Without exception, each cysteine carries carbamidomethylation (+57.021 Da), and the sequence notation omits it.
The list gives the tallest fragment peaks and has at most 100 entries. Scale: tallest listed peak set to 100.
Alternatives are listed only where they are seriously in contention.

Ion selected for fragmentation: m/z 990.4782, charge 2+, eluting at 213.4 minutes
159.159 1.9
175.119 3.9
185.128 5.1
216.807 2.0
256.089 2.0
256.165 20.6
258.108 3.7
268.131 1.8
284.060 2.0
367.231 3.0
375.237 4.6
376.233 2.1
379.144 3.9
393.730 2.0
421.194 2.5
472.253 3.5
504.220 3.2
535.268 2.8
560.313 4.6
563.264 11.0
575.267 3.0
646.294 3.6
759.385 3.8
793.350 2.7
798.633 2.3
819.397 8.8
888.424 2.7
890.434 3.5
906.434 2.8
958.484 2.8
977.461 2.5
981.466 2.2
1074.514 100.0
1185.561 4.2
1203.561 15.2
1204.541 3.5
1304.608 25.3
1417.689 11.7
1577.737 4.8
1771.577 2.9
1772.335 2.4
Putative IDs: {"IAAFCLTEPSAGSDANSIR": "99%"}
Formula: C83H134N24O30S
Calculated monoisotopic mass: 1978.9418 Da
Error: +0.0 ppm
Intensity explained: 83%
Cleavages seen: 13 of 18
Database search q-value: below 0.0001
Neutral mass: 1978.942 Da
Residues whose order the peaks leave open: I1-A2, G12-D14, A15-N16, S17-I18
Peak identities: y11 = 1074.514 | y13 = 1304.608 | b3 = 256.165 | y12 = 1203.561 | y14 = 1417.689 | b5 = 563.264 | y8 = 819.397 | b2 = 185.128 | y15 = 1577.737 | y5 = 560.313 | y3 = 375.237 | y12-H2O = 1185.561 | internal AFC = 379.144 | y1 = 175.119 | b7-H2O = 759.385 | y4-NH3 = 472.253 | y9 = 890.434 | a5 = 535.268 | b8 = 906.434 | b8-H2O = 888.424 | y10 = 977.461 | precursor-H2O++ = 981.466

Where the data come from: Biological source: Trichoplax sp. H2. Sample details: material: whole animals. The proteins were cleaved with trypsin. Recorded with HCD fragmentation (instrument: Q Exactive).